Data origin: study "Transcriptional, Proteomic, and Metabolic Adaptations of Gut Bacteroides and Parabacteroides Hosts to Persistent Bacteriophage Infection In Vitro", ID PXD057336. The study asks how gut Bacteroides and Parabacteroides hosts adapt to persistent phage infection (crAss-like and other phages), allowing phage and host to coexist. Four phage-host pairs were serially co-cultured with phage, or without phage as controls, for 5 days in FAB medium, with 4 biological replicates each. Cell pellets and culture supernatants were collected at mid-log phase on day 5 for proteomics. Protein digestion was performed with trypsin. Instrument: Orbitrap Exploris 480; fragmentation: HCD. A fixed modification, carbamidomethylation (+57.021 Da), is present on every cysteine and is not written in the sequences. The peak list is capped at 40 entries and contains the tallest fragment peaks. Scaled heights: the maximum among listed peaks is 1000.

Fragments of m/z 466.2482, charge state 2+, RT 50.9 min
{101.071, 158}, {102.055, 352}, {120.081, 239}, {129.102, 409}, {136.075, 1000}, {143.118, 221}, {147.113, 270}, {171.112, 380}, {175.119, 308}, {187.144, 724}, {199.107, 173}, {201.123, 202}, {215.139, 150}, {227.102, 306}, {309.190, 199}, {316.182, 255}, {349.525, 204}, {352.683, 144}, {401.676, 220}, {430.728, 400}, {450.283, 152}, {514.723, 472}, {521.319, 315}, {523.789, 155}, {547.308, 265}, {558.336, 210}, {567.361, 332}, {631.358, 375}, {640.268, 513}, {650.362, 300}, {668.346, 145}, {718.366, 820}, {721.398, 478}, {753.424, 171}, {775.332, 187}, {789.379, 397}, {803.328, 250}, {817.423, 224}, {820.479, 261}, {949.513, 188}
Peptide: AVT(-18.01)MADITK (35%); else anything else (65%)
Observed mass: 930.482 Da
Marked peaks: 147.113 -> y1; 547.308 -> y5; 430.728 -> y8^2+; 171.112 -> b2; 129.102 -> y1-H2O; 143.118 -> a2